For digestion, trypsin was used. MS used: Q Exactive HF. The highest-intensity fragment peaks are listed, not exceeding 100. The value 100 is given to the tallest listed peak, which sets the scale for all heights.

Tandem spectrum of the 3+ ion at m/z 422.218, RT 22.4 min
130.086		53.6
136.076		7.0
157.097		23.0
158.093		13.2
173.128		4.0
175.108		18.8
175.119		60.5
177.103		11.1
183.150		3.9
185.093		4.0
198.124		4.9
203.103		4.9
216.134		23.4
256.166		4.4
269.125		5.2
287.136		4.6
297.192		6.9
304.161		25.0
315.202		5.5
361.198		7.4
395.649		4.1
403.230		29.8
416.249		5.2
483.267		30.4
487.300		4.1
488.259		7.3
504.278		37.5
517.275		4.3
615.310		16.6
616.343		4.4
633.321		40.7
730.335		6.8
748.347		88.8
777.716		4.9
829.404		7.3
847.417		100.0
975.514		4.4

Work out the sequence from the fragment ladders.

Taking the precursor at m/z 422.218 with its charge of 3+, we get a neutral mass of 1263.632 Da.

y series read C-terminus first; origin at water plus a proton (19.018):
y1 175.119: +156.101 = R
y2 304.161: +129.042 = E
y3 403.230: +99.069 = V
y4 504.278: +101.048 = T
y5 633.321: +129.043 = E
y6 748.347: +115.026 = D
y7 847.417: +99.070 = V
y8 975.514: +128.097 = K
Last y ion to MH+: 289.13 = a stretch of undetermined residues

Putting the steps together: {289.13}KVDETVER. This is not a full sequence.

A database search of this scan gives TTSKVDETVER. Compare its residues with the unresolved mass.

The gap of 289.13 is TTS, calculated 289.127.
Its calculated mass is 1263.631 Da, and the precursor gives 1263.632.

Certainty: confident, 99%
Annotated peaks: y7 at 847.42 | y6 at 748.35 | y1 at 175.12 | y5 at 633.32 | y4 at 504.28 | y3 at 403.23 | y2 at 304.16 | internal SK at 216.13 | a2 at 175.11 | y1-NH3 at 158.09 | y8++ at 488.26 | y7-H2O at 829.40 | internal SKV-H2O at 297.19 | y6-H2O at 730.34 | internal SKV at 315.20 | internal TSKV at 416.25 | b2 at 203.10 | internal SK-H2O at 198.12 | y2-NH3 at 287.14 | y8 at 975.51 | b2-H2O at 185.09